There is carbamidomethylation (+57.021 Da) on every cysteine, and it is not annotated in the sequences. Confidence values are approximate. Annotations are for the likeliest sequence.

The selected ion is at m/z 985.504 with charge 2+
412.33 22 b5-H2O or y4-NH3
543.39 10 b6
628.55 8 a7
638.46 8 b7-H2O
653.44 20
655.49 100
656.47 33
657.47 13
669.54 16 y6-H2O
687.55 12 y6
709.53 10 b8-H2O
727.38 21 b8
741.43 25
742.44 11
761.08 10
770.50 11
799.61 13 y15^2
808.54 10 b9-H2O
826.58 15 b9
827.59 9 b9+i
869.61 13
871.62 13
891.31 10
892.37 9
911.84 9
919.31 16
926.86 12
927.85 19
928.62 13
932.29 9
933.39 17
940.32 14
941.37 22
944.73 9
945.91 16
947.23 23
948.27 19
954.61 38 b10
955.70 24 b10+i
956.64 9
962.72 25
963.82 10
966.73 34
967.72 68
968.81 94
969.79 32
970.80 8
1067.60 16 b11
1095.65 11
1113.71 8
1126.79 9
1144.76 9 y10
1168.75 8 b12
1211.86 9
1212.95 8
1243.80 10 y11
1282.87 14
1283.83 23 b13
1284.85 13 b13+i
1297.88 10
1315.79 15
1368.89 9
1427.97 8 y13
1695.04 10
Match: DAGEGLLAVQITDQ(deam)EGKPK
Assignment confidence: strong
Chemical formula: C84H140N22O32
Explained intensity: 26%
Precursor neutral mass: 1968.993 Da
Order not shown by the fragments: D1-E4, G5-L6, L7-A8, Q14-K19

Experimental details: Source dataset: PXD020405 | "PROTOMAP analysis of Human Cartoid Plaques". Source species: Homo sapiens. The study compares the proteome of ruptured (ulcerated) regions of human carotid atherosclerotic plaques with stable plaque tissue from the same specimens, using the PROTOMAP approach. The sample: material: carotid atherosclerotic plaque tissue; clinical group: carotid atherosclerosis; method: SDS-PAGE in-gel tryptic digest, label-free LC-MS/MS; fraction: gel band 1. The protease used was trypsin. MS2 fragmentation method: CID. Low-resolution MS/MS; allow 0.5 m/z on fragment masses.